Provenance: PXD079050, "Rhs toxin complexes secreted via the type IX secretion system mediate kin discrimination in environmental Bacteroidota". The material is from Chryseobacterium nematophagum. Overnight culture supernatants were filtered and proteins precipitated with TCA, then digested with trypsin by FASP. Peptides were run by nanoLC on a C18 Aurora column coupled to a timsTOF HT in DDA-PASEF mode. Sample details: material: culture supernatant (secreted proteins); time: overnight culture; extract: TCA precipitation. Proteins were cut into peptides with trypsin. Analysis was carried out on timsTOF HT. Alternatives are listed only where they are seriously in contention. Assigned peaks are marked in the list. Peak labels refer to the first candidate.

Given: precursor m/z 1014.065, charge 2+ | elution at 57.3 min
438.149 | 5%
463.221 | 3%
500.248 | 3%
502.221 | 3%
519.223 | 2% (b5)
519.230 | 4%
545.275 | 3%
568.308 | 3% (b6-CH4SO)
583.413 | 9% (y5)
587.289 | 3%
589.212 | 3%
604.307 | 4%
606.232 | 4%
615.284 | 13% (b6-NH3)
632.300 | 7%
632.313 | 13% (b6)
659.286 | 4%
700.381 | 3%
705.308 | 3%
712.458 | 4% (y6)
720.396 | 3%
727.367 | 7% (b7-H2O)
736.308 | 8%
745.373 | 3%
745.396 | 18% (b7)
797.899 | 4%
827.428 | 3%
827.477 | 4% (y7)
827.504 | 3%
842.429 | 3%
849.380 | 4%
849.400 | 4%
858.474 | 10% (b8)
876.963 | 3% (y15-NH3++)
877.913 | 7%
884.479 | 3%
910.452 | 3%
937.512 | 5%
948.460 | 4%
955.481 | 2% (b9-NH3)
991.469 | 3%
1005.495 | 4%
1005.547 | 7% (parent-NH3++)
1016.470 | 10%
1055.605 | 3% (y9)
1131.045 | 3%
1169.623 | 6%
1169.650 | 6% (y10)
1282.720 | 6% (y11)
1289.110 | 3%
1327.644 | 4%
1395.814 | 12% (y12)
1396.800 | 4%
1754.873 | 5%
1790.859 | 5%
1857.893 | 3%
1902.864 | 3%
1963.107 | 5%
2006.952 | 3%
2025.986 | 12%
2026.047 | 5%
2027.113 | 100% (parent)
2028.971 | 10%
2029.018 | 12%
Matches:
* LSGM[Oxidation]NIIINDLDQ[Deamidated]PLIIK - 0.90
Intensity explained: 52%
Bonds covered: 8 of 17
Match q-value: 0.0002
From protein: starch synthase (D1631_15570, A0A3M7LAJ4)
Protein's organism: Chryseobacterium nematophagum